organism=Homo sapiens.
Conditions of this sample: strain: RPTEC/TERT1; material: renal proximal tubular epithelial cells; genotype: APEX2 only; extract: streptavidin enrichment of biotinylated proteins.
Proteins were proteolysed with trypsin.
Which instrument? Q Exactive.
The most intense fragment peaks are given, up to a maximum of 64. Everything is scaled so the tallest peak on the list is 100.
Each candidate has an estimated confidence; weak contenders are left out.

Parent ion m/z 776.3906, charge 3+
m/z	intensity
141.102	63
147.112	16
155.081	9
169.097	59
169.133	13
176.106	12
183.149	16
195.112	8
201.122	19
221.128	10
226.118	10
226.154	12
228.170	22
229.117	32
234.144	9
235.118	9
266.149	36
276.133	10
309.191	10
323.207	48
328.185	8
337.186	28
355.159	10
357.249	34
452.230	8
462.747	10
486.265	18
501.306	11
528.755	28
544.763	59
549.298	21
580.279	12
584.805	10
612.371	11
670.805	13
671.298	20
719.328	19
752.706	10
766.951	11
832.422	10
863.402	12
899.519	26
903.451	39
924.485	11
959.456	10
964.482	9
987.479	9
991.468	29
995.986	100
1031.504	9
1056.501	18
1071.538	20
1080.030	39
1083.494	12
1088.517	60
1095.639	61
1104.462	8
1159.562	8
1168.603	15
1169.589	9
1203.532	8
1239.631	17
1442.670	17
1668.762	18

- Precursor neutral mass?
  The m/z less the proton mass (1.00728), all multiplied by 3, is 2326.150 Da.

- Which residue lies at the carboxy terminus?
  It is lysine (K).

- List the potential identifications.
  APPAPPKPEPGEAPGASQC[Carbamidomethyl]MPLK (confidence 99%)

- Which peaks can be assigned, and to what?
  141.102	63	a2
147.112	16	y1
155.081	9	int. PG
169.097	59	b2
169.133	13	unassigned
176.106	12	unassigned
183.149	16	unassigned
195.112	8	int. PP
201.122	19	unassigned
221.128	10	unassigned
226.118	10	int. APG
226.154	12	int. PK
228.170	22	unassigned
229.117	32	unassigned
234.144	9	unassigned
235.118	9	unassigned
266.149	36	b3
276.133	10	unassigned
309.191	10	a4
323.207	48	int. PPK
328.185	8	unassigned
337.186	28	b4
355.159	10	int. PGEA
357.249	34	y3
452.230	8	unassigned
462.747	10	unassigned
486.265	18	unassigned
501.306	11	unassigned
528.755	28	unassigned
544.763	59	y10++
549.298	21	int. PPKPE
580.279	12	y11++
584.805	10	b12++
612.371	11	unassigned
670.805	13	unassigned
671.298	20	unassigned
719.328	19	unassigned
752.706	10	y22+++
766.951	11	unassigned
832.422	10	unassigned
863.402	12	y7
899.519	26	unassigned
903.451	39	unassigned
924.485	11	unassigned
959.456	10	unassigned
964.482	9	unassigned
987.479	9	y19-NH3++
991.468	29	y9
995.986	100	y19++
1031.504	9	y20++
1056.501	18	unassigned
1071.538	20	unassigned
1080.030	39	y21++
1083.494	12	unassigned
1088.517	60	y10
1095.639	61	unassigned
1104.462	8	unassigned
1159.562	8	y11
1168.603	15	b12
1169.589	9	unassigned
1203.532	8	unassigned
1239.631	17	b13
1442.670	17	y14
1668.762	18	y16